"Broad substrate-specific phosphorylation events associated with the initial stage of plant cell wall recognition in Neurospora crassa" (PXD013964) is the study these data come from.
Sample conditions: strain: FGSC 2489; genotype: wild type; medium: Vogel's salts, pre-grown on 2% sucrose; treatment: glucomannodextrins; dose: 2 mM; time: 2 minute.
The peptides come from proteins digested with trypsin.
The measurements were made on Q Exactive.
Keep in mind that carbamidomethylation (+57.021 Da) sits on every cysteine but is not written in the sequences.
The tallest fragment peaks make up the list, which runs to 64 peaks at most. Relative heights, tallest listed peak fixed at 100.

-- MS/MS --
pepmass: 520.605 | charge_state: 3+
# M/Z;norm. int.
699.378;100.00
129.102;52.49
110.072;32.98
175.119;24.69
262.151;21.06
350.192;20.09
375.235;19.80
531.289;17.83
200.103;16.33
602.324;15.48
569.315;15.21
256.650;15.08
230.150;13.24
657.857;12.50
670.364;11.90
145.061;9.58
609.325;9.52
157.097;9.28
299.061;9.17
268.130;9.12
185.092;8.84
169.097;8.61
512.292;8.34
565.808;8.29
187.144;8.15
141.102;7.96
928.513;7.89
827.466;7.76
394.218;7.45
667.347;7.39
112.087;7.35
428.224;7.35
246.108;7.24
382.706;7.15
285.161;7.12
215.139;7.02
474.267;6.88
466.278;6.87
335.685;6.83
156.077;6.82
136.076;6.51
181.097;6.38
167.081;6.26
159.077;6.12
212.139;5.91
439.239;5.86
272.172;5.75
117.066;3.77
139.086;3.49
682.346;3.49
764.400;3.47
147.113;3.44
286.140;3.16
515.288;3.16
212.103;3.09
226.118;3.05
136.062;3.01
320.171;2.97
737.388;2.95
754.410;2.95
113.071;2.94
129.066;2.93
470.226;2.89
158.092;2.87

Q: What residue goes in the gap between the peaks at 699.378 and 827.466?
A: Gap of 128.088 observed, consistent with residue mass 128.095 for lysine (K).

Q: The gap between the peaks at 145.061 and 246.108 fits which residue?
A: Peak-to-peak difference 101.047; matches threonine (T), residue mass 101.048.

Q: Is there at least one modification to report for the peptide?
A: No.

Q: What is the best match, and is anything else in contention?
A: SGTPSTTTKPAGPTTR
Chance of being right: 0.99
Other contenders: none

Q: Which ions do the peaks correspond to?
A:
112.087,imm. R-NH3
117.066,a2
145.061,b2
158.092,y1-NH3
175.119,y1
226.118,PAG internal
246.108,b3
268.130,TPS-H2O internal
286.140,TPS internal
350.192,y7++
474.267,y4
515.288,y10++
531.289,y5
565.808,y11++
602.324,y6
609.325,y12++
657.857,y13++
682.346,y7-NH3
699.378,y7
827.466,y8
928.513,y9